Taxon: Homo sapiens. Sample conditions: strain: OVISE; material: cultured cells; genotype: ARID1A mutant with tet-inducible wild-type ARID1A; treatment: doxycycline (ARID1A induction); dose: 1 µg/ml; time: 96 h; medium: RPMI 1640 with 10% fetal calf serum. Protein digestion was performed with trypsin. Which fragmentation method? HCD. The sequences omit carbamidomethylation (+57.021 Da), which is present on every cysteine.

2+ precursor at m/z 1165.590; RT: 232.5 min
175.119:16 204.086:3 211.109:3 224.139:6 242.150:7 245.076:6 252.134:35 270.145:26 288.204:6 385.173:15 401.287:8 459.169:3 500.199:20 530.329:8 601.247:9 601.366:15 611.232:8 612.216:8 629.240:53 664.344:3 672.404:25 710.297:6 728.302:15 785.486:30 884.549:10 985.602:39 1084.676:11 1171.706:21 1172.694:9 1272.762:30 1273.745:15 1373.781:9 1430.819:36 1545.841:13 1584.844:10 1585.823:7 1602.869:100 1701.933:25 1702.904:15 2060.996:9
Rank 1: [Acetyl]-VQDDEVGDGTTSVTVLAAELLR
How sure: confident
Elemental formula: C98H164N26O39
Bond coverage: 19 of 21
Protein match: T-complex protein 1 subunit beta (CCT2, P78371)
Protein's organism: Homo sapiens
Precursor neutral mass: 2329.165 Da
Order taken from the database: V1-Q2, G9-T10
Peak identities: 175.12 (y(1)), 242.15 (a(2)), 245.08 (int(DE)), 252.13 (b(2)-H2O), 270.15 (b(2)), 288.20 (y(2)), 385.17 (b(3)), 401.29 (y(3)), 459.17 (int(DDEV)), 500.20 (b(4)), 530.33 (y(4)), 601.25 (a(5)), 601.37 (y(5)), 611.23 (b(5)-H2O), 612.22 (b(5)-NH3), 629.24 (b(5)), 672.40 (y(6)), 710.30 (b(6)-H2O), 728.30 (b(6)), 785.49 (y(7)), 884.55 (y(8)), 985.60 (y(9)), 1084.68 (y(10)), 1171.71 (y(11)), 1272.76 (y(12)), 1430.82 (y(14)), 1545.84 (y(15)), 1584.84 (y(16)-H2O), 1585.82 (y(16)-NH3), 1602.87 (y(16)), 1701.93 (y(17))